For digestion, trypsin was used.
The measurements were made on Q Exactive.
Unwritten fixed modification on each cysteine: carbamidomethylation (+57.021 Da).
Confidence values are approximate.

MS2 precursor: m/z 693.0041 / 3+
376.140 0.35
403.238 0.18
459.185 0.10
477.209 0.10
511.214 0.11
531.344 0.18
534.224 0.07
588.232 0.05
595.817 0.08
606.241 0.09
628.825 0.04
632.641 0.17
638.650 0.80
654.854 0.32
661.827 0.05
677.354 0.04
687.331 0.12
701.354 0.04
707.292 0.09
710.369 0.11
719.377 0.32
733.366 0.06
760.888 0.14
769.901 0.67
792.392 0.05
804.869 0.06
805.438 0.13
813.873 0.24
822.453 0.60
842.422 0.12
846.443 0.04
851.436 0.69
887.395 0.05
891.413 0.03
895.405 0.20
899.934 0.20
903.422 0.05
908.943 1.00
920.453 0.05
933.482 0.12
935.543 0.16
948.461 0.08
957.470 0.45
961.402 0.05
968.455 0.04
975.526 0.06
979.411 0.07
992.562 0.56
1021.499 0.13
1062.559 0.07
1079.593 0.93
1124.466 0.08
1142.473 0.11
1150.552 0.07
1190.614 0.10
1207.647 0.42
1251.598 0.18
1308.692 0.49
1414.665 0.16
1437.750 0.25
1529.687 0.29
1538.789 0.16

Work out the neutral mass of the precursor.
2075.990 Da; that is (m/z − 1.00728) times 3.

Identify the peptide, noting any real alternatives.
YPDYTETQSGLQYKDLR
Conf.: 99%
Competing matches: none in contention

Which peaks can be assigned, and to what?
y3	403.24
y10-17^2	595.82
int(PDYTE)	606.24
y16^3	638.65
y11^2	654.85
p-17^3	687.33
int(PDYTET)	707.29
y12-18^2	710.37
y12^2	719.38
y13-18^2	760.89
y13^2	769.90
y6-17	805.44
y6	822.45
y14-18^2	842.42
y14^2	851.44
b15^2	895.41
y15-18^2	899.93
y15^2	908.94
y7	935.54
y16-18^2	948.46
y16^2	957.47
y8-17	975.53
y8	992.56
y9-17	1062.56
y9	1079.59
b10-18	1124.47
b10	1142.47
y10-17	1190.61
y10	1207.65
y11	1308.69
y12	1437.75
y13	1538.79